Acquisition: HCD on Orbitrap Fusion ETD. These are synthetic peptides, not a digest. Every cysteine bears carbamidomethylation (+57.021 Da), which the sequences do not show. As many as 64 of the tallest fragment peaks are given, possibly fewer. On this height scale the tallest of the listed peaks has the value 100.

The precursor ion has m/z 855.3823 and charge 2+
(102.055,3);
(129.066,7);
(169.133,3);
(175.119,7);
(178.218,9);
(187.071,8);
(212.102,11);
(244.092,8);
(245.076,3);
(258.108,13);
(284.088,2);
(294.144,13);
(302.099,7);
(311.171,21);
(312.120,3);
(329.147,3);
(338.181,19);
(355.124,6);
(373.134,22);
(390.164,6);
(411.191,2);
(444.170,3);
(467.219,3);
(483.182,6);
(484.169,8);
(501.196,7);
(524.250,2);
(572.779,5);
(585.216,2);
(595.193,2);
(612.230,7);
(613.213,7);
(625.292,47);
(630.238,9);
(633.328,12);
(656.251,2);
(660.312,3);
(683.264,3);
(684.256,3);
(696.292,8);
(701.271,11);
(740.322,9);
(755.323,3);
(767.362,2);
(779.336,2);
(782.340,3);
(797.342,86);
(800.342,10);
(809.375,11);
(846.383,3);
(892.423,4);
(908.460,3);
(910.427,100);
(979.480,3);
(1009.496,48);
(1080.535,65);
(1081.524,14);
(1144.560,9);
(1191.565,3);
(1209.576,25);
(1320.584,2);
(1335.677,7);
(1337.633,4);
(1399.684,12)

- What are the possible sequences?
  QEDQEAVLGDGTEYR, probability 0.99

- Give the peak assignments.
  910.427 [y8] | 797.342 [y7] | 1080.535 [y10] | 1009.496 [y9] | 625.292 [y5] | 1209.576 [y11] | 373.134 [b3] | 338.181 [y2] | 1081.524 [y10 isotope] | 258.108 [b2] | 701.271 [b6] | 800.342 [b7] | 740.322 [y6] | 630.238 [b5] | 484.169 [b4-NH3] | 244.092 [internal DQ] | 612.230 [b5-H2O] | 613.213 [b5-NH3] | 501.196 [b4] | 175.119 [y1] | 483.182 [b4-H2O] | 355.124 [b3-H2O] | 390.164 [y7-H2O 2+] | 892.423 [y8-H2O] | 1337.633 [y12] | 245.076 [internal ED] | 782.340 [b7-H2O] | 444.170 [internal DQEA] | 1191.565 [y11-H2O] | 329.147 [internal QEA] | 683.264 [b6-H2O] | 467.219 [y3] | 684.256 [b6-NH3] | 660.312 [y12-H2O 2+] | 846.383 [precursor-H2O 2+] | 102.055 [immonium E] | 779.336 [y7-H2O]

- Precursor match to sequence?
  The error is -2.3 ppm relative to the theoretical m/z of 855.3843.